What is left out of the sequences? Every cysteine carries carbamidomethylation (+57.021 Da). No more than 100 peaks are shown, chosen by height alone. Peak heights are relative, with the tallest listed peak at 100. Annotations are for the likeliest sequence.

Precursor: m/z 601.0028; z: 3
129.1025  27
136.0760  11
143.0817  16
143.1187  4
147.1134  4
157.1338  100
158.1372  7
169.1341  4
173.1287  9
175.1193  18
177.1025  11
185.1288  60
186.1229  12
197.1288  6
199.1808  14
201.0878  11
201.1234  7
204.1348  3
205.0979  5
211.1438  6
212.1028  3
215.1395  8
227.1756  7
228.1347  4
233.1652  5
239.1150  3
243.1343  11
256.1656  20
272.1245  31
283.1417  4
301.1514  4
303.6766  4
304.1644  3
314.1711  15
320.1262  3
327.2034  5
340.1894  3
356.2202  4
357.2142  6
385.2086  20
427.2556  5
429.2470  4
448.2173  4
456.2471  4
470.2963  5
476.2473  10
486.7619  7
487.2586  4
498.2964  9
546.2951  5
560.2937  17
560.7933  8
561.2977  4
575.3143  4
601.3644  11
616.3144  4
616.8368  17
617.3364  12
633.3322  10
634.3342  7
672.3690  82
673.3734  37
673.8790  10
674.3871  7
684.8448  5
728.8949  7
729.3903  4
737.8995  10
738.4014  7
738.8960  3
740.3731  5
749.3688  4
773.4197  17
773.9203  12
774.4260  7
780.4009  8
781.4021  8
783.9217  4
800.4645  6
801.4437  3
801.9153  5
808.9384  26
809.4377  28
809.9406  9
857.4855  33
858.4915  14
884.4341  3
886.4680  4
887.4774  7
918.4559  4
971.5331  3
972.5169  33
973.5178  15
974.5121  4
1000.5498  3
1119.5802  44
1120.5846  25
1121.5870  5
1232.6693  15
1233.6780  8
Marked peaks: 175.1193 is y1 +R, 304.1644 is y2 +E, 972.5169 is y9, 486.7619 is y9^2, 1119.5802 is y10 +F, 560.2937 is y10^2, 1232.6693 is y11 +L, 616.8368 is y11^2, 737.8995 is y13^2 +EI, 773.4197 is y14^2 +A, 808.9384 is y15^2 +A, 185.1288 is b2 +AL, 256.1656 is b3 +A, 327.2034 is b4 +A, 456.2471 is b5 +E, 728.8949 is y13-H2O^2, 157.1338 is a2, 143.0817 is internal AA, 186.1229 is internal GK, 199.1808 is internal IL-CO, 201.0878 is internal AE, 215.1395 is internal EI-CO, 227.1756 is internal IL, 243.1343 is internal EI, 272.1245 is internal AAE, 314.1711 is internal AEI, 356.2202 is internal EIL, 385.2086 is internal LAAE, 427.2556 is internal AEIL, 158.1372 is a2 M+1, 560.7933 is y10^2 M+1, 561.2977 is y10^2 M+2, 617.3364 is y11^2 M+1, 729.3903 is y13-H2O^2 M+1, 738.4014 is y13^2 M+1, 773.9203 is y14^2 M+1, 774.4260 is y14^2 M+2, 809.4377 is y15^2 M+1, 809.9406 is y15^2 M+2, 973.5178 is y9 M+1, 1120.5846 is y10 M+1, 1121.5870 is y10 M+2, 1233.6780 is y11 M+1
Best match: ALAAEILFEGKP[Oxidation]VAAER (confidence 25%); else AIAAEILFEGKP[Oxidation]VAAER (confidence 25%); else AIAAELLFEGKP[Oxidation]VAAER (confidence 25%)
Observed mass: 1799.987 Da

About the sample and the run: Biological source: Burkholderia sp. H5.7(2011). Digestion of the proteins employed trypsin. The instrument was Q Exactive.